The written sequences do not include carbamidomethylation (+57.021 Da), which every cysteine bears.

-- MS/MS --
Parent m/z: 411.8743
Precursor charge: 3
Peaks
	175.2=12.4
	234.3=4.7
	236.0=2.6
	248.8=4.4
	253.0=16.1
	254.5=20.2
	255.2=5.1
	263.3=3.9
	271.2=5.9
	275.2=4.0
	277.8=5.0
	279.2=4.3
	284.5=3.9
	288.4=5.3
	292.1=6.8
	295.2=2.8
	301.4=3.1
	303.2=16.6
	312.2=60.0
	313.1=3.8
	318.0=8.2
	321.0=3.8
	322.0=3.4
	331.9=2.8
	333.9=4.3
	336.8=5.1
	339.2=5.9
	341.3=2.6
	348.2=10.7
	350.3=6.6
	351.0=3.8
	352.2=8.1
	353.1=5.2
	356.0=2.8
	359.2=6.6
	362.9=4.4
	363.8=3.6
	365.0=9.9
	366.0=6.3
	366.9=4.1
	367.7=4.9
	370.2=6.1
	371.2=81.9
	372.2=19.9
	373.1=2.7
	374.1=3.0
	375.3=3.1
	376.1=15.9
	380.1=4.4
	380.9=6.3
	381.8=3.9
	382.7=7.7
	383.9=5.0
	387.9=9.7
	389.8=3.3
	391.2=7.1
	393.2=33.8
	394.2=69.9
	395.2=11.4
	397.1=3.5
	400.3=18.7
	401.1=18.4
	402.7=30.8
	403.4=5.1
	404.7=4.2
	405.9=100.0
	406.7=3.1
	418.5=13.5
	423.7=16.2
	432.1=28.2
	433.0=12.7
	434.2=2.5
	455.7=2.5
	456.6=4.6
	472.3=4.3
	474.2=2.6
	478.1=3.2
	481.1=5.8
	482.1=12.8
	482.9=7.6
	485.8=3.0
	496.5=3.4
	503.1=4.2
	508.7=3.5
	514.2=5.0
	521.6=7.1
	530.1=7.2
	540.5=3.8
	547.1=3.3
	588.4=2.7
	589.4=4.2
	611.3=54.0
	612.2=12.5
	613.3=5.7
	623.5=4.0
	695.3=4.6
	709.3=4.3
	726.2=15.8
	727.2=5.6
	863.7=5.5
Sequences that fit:
1. NRPQDDHPVR	0.99
Calculated mass: 1232.6010 Da
Mass error: +0.0 ppm
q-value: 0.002
Taxon: Ceratopteris richardii
Stretches of unproven order: N1-R2, P3-D5, P8-V9
Matched peaks: y1 (175.2), y3 (371.2), y5++ (312.2), y8++ (482.1), b2 (271.2), b5 (611.3), b6 (726.2), b7++ (432.1), y5-H2O++ (303.2), b7-NH3++ or b7-H2O++ (423.7), precursor-H2O+++ (405.9), y3 isotope (372.2), b5 isotope (612.2), b6 isotope (727.2)

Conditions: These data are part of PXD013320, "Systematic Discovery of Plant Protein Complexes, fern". Source species: Ceratopteris richardii. The sample: run type: fraction series; material: frond extract; extract: native extract, size exclusion chromatography. For digestion, trypsin was used. The mass spectrometer used for acquisition was Orbitrap Fusion. Fragment tolerance: 0.5 m/z.